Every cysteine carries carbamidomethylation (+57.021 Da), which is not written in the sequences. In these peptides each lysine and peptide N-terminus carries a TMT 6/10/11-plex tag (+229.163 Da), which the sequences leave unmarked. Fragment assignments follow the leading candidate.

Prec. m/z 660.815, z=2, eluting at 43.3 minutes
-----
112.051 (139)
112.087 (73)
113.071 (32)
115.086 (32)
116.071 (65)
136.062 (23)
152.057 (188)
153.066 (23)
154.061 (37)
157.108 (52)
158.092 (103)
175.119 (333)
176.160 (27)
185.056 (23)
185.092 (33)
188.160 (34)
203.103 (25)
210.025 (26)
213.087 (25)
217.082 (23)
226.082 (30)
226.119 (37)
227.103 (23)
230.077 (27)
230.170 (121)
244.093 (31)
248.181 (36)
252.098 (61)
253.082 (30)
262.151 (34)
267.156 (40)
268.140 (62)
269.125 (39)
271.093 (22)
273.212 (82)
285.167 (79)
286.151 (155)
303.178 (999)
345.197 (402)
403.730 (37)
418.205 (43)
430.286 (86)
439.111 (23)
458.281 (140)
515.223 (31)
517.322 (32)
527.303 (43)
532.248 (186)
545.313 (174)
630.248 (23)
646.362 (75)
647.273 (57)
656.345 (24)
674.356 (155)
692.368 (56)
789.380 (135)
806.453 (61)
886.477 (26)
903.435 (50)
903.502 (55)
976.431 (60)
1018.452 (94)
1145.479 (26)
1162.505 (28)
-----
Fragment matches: immonium R-17 (112.087) | y1-18 (157.108) | y1-17 (158.092) | y1 (175.119) | internal-SE (217.082) | internal-N(deam)N (230.077) | intact tag (230.170) | internal-DQ (244.093) | y2-18 (285.167) | y2-17 (286.151) | y2 (303.178) | b1 (345.197) | y3 (418.205) | a2 (430.286) | b2 (458.281) | y4-17 (515.223) | a3 (517.322) | b3-18 (527.303) | y4 (532.248) | b3 (545.313) | y5-17 (630.248) | a4 (646.362) | y5 (647.273) | b4-18 (656.345) | b4 (674.356) | b5 (789.380) | y8 (976.431) | b7 (1018.452)
Best hit: DLSEN(deam)NDQR
Posterior probability: 0.99
Mods: deamidation on N5
Elemental formula: C49[13C]4H86N15[15N]O23
Cleavages seen: 8 of 8
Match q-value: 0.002
Protein match: Golgi membrane protein 1 (GOLM1, Q8NBJ4)
Measured neutral mass: 1319.615 Da
Order taken from the database: none

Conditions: Origin (species): Homo sapiens. Enzymatic digestion was performed using trypsin. The measurements were made on Q Exactive.